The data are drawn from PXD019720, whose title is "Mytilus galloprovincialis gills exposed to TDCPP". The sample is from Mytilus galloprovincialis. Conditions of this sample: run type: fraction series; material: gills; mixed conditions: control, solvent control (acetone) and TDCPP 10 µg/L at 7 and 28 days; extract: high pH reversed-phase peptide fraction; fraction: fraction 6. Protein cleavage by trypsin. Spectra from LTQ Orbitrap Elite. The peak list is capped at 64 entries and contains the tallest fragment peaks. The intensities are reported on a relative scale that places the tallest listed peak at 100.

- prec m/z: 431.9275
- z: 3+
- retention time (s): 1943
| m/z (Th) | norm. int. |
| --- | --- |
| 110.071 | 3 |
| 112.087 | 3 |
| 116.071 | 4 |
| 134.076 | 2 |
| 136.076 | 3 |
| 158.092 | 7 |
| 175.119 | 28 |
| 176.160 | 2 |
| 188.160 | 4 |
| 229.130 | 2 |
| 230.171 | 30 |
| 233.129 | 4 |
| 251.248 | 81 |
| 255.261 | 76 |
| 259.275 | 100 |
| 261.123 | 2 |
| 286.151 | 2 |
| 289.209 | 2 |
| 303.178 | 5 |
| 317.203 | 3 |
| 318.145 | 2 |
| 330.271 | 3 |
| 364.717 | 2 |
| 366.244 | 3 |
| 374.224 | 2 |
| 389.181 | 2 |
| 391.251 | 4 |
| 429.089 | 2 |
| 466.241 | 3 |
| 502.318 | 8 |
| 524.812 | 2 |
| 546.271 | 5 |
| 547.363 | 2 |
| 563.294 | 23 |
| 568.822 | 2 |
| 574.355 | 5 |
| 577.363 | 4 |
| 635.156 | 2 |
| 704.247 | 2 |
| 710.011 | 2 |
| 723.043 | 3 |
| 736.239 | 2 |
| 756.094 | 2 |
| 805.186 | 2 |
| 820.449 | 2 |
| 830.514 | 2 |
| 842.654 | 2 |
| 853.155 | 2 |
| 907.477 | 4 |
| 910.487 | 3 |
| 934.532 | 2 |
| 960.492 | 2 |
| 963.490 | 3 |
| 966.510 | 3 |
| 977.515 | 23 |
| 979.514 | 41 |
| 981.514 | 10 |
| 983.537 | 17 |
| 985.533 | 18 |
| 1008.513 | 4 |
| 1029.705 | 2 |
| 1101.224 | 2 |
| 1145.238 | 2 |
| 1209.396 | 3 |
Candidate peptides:
#1 [TMT6plex]-SGK[TMT6plex]PYGAR [0.90]
Modified residues: a TMT 6/10/11-plex tag on the N-terminus and a TMT 6/10/11-plex tag on K3
Elemental formula: C52[13C]8H98N14[15N]2O15
Precursor error: +0.0 ppm
Backbone bonds with an ion: 7 of 7
Protein match: fructose-bisphosphatase (MGAL_10B059174, A0A8B6FY69)
Residues: 239-246
Organism: Mytilus galloprovincialis
Precursor neutral mass: 1292.761 Da
Order not fixed by the main ion series: none
Annotated peaks:
cleaved tag: 230.171
y1: 175.119
y5: 563.294
y1-NH3: 158.092
y5-NH3: 546.271
y3: 303.178
b1: 317.203
immonium R-NH3: 112.087
b3++: 366.244
y4: 466.241
immonium Y: 136.076
b6++: 524.812
y2-NH3: 229.130
a1: 289.209
y3-NH3: 286.151
b2: 374.224